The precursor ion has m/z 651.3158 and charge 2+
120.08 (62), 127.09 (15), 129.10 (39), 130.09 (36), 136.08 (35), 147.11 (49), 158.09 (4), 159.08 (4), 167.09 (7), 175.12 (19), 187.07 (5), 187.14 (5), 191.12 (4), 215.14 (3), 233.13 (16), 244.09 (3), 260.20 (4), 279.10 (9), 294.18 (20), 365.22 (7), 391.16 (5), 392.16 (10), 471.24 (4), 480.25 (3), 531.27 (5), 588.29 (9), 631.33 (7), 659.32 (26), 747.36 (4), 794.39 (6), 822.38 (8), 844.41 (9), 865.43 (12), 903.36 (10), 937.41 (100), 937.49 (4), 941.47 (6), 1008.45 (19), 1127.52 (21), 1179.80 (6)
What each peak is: 147.11 y1 | 294.18 y2 | 365.22 y3 | 480.25 y4 | 531.27 b4 | 588.29 b5 | 659.32 b6 | 822.38 b7 | 937.41 b8 | 1008.45 b9 | 129.10 y1-H2O | 130.09 y1-NH3 | 631.33 a6 | 794.39 a7 | 159.08 internal-DA-CO | 187.07 internal-DA | 279.10 internal-YD | 120.08 Imm-F | 136.08 Imm-Y
Assignment: (cam)-RPGYGAYDAFK (confidence 60%)
Measured neutral mass: 1300.617 Da

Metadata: This one is from Homo sapiens. Peptides were generated by digestion with trypsin. Fragment spectra were generated by HCD and measured on Q Exactive HF.